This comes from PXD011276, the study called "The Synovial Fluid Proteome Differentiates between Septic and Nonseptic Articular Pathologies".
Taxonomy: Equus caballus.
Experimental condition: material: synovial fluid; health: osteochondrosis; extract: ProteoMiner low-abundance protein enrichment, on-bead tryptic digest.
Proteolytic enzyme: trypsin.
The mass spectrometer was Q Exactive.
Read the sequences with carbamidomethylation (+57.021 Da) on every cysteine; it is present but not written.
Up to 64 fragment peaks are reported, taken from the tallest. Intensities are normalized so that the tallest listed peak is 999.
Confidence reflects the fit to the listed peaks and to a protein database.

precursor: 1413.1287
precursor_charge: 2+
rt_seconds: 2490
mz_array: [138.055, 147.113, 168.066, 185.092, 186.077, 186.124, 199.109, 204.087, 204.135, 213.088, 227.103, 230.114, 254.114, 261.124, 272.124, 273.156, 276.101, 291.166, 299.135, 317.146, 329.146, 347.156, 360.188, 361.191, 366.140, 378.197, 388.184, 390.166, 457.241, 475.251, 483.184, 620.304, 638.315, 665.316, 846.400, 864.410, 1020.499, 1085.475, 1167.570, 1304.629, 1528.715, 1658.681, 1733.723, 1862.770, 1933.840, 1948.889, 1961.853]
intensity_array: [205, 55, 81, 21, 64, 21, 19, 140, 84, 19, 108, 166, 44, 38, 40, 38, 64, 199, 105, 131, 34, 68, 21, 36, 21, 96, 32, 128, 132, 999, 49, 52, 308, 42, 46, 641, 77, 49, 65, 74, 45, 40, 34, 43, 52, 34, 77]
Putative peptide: TQSMGLGSDGFTDSHHFGVPEYPSSGK
Confidence: very strong, 99%
Other possibilities: none close
PTMs: none
Elemental formula: C122H177N33O43S
Precursor error: +1.1 ppm
Intensity explained: 84%
Cleavages seen: 15 of 26
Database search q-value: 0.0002
Fragment matches:
147.113 y1
185.092 internal PS
186.124 y2-H2O
199.109 internal PE-CO
204.135 y2
213.088 b2-NH3
227.103 internal PE
230.114 b2
254.114 internal PSS-H2O
261.124 internal YP
272.124 internal PSS
273.156 y3-H2O
276.101 internal SMG
291.166 y3
299.135 b3-H2O
317.146 b3
329.146 internal PSSG
360.188 y4-H2O
378.197 y4
390.166 internal PEY
457.241 y5-H2O
475.251 y5
620.304 y6-H2O
638.315 y6
846.400 y8-H2O
864.410 y8
1020.499 y10
1085.475 b21-H2O^2
1167.570 y11
1304.629 y12
1528.715 y14
1658.681 b16
1862.770 b18
1933.840 a19
1948.889 y18
1961.853 b19